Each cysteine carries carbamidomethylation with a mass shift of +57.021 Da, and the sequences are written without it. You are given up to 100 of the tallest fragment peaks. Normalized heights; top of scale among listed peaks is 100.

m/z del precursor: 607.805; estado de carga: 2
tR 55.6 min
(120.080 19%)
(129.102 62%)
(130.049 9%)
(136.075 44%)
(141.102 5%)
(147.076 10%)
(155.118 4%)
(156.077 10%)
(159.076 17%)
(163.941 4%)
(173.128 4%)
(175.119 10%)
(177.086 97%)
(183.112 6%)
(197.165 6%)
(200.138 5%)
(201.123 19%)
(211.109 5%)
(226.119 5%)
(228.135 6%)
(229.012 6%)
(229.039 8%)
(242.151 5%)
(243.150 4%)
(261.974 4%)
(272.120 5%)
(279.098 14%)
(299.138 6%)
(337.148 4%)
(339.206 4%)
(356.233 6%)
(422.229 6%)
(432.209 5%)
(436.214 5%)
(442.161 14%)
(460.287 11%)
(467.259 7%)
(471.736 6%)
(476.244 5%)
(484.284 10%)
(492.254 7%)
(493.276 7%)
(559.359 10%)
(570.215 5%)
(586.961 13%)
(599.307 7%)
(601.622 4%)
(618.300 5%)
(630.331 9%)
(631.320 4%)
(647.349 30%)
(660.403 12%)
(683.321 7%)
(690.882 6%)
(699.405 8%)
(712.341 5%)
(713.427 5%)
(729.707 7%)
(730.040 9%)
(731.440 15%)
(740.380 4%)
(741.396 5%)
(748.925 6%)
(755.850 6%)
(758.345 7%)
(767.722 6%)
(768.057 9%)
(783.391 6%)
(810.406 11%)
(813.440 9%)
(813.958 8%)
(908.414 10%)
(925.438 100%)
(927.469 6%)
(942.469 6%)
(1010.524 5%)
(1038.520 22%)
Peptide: KNLQYYDISA (confidence 0.99)
Modified residues: none
Calculated monoisotopic mass: 1213.5979 Da
From protein: GTP-binding nuclear protein Ran (RAN, P62826)
Protein's organism: Homo sapiens
Stretches of unproven order: K1-N2, S9-A10
Annotated peaks: 177.09 -> y2+; 243.15 -> b2+; 356.23 -> b3+; 484.28 -> b4+; 647.35 -> b5+; 810.41 -> b6+; 925.44 -> b7+; 1038.52 -> b8+; 159.08 -> y2-H2O+; 226.12 -> b2-NH3+; 339.21 -> b3-NH3+; 467.26 -> b4-NH3+; 630.33 -> b5-NH3+; 908.41 -> b7-NH3+; 1010.52 -> a8+; 173.13 -> internal-IS-CO; 183.11 -> internal-IS-H2O; 200.14 -> internal-NL-CO; 201.12 -> internal-IS; 228.14 -> internal-NL; 242.15 -> internal-LQ; 279.10 -> internal-YD; 442.16 -> internal-YYD; 570.22 -> internal-QYYD; 136.08 -> imm Y

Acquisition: The specimen is from Homo sapiens. Sample conditions: material: frontal cortex; clinical group: Alzheimer's disease. The digest was prepared with Lys-N. Peptides were fragmented with HCD and the spectra were recorded on Orbitrap Eclipse.